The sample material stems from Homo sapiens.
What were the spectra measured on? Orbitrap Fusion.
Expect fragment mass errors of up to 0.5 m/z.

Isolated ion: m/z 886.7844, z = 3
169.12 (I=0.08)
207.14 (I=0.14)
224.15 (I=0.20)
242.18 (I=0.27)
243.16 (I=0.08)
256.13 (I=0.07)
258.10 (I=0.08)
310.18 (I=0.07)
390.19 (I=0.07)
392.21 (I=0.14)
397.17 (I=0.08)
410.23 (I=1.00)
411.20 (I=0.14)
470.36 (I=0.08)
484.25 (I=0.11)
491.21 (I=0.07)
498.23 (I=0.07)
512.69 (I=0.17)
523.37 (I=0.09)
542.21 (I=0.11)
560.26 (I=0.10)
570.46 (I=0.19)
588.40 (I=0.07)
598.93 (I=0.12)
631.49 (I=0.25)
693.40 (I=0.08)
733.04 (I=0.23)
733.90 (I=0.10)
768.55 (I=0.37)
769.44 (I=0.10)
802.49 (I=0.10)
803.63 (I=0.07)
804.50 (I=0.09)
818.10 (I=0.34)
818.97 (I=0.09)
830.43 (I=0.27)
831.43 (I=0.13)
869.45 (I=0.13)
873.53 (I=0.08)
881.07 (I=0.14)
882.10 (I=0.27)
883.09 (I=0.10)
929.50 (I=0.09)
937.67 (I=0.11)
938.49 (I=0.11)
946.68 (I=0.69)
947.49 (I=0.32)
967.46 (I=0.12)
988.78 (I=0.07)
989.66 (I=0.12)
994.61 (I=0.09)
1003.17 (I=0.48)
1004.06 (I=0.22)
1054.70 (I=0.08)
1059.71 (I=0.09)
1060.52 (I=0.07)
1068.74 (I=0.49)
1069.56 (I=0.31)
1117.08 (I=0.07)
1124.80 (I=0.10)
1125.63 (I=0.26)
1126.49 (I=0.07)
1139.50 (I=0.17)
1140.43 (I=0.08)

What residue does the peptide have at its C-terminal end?
Residue: lysine (K).

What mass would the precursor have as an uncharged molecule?
It comes to 2657.331 Da, via (m/z − 1.00728) × 3.

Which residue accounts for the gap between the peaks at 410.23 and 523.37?
The spacing comes out at 113.14. That corresponds to leucine or isoleucine (L/I), residue mass 113.08.

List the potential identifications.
{"GR(+10)PAPGFHHGDGPGNAVQEIMIPASK(+8)": "confident, 99%"}

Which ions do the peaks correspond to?
* 207.14 = b2-NH3
* 224.15 = b2
* 242.18 = y2
* 392.21 = b4
* 410.23 = y4
* 411.20 = y4 M+1
* 484.25 = b9²⁺
* 523.37 = y5
* 570.46 = b11²⁺
* 598.93 = b12²⁺
* 631.49 = b19³⁺
* 693.40 = b7
* 733.04 = b15²⁺
* 768.55 = b16²⁺
* 818.10 = y16²⁺ or b17²⁺
* 830.43 = b8
* 831.43 = b8 M+1
* 881.07 = parent-H2O³⁺
* 882.10 = b18²⁺
* 937.67 = b19-H2O²⁺
* 946.68 = b19²⁺
* 967.46 = b9
* 1003.17 = b20²⁺
* 1059.71 = b21-H2O²⁺
* 1068.74 = b21²⁺
* 1139.50 = b11
* 1140.43 = b11 M+1

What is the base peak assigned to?
The identity of the m/z 410.23 peak is y4: the last 4 residues (PASK), charge 1+.

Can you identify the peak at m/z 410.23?
At m/z 410.23: y4, corresponding to the last 4 residues (PASK), charge 1+.

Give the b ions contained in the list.
b2, b4, b7, b8, b9, b11, b12, b15, b16, b18, b19, b20 and b21.